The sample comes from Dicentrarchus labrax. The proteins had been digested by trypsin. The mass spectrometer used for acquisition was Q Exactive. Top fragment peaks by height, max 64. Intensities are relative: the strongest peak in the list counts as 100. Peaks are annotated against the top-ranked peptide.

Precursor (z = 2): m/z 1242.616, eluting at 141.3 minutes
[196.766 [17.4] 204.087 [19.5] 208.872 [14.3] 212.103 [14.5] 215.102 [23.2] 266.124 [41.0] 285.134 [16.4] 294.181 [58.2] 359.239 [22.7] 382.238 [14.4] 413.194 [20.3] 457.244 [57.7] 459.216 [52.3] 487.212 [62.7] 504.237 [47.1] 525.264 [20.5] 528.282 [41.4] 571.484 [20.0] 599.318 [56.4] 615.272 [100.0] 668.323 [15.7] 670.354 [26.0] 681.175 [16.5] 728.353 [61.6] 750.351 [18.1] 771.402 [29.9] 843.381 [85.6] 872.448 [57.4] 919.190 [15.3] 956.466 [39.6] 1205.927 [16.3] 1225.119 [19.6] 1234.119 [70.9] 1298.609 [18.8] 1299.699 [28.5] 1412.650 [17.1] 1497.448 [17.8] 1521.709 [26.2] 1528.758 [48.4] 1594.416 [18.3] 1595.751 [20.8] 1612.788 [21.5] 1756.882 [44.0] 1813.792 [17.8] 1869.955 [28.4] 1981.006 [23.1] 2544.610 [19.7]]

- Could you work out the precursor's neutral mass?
  2483.217 Da, found by subtracting 1.00728 from the m/z and multiplying the difference by 2.

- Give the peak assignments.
  294.18,y2
457.24,y3
528.28,y4
599.32,y5
670.35,y6
771.40,y7
872.45,y8
1299.70,y12
1528.76,y14
1756.88,y16
1869.96,y17
487.21,b4
615.27,b5
728.35,b6
843.38,b7
956.47,b8
1298.61,b11
1412.65,b12
750.35,b13++
1612.79,b14
1981.01,y18-NH3
1595.75,b14-NH3
459.22,a4
266.12,internal HQ
285.13,internal FH
413.19,internal FHQ

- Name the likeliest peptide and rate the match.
  AMFHQLDINDLNSITTAAAYFK - 99%